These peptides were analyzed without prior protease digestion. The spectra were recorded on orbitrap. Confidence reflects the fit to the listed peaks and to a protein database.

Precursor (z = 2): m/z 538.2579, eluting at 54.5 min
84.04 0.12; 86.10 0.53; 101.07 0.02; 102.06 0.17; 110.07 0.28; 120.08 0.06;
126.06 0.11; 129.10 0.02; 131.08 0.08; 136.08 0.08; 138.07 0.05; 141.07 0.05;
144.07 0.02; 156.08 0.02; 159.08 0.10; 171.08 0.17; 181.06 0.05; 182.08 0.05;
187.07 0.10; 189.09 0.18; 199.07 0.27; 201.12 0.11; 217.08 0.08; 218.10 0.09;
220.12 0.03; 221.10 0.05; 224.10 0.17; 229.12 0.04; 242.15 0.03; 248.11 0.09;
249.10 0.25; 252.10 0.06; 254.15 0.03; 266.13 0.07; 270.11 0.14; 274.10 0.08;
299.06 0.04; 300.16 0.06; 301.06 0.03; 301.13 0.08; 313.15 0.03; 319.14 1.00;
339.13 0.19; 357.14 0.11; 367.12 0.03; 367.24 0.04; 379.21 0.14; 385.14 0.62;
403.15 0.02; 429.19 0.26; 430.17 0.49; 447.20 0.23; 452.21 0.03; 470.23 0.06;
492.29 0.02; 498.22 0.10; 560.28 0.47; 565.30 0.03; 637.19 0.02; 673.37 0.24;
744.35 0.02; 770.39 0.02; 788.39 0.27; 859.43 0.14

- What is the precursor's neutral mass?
  Computed: 1074.501 Da. Method: (m/z − 1.00728) × 2.

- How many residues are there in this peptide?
  A total of 9 residues.

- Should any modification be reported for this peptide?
  The answer is no.

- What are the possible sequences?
  ESADLIQHY
How sure: very high

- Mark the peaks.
  84.04 (imm E-H2O), 86.10 (imm L/I), 101.07 (imm Q), 102.06 (a1), 110.07 (imm H), 131.08 (SA-CO internal), 136.08 (imm Y), 141.07 (SA-H2O internal), 159.08 (SA internal), 182.08 (y1), 187.07 (AD internal), 189.09 (a2), 199.07 (b2-H2O), 201.12 (DL-CO internal), 217.08 (b2), 229.12 (DL internal), 242.15 (IQ internal), 266.13 (QH internal), 270.11 (b3-H2O), 274.10 (SAD internal), 300.16 (ADL internal), 301.13 (y2-H2O), 319.14 (y2), 379.21 (IQH internal), 385.14 (b4-H2O), 429.19 (y3-H2O), 430.17 (y3-NH3), 447.20 (y3), 492.29 (LIQH internal), 498.22 (b5-H2O), 560.28 (y4), 673.37 (y5), 770.39 (y6-H2O), 788.39 (y6), 859.43 (y7)

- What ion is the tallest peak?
  The identity of the m/z 319.14 peak is y2: the last 2 residues (HY), charge 1+.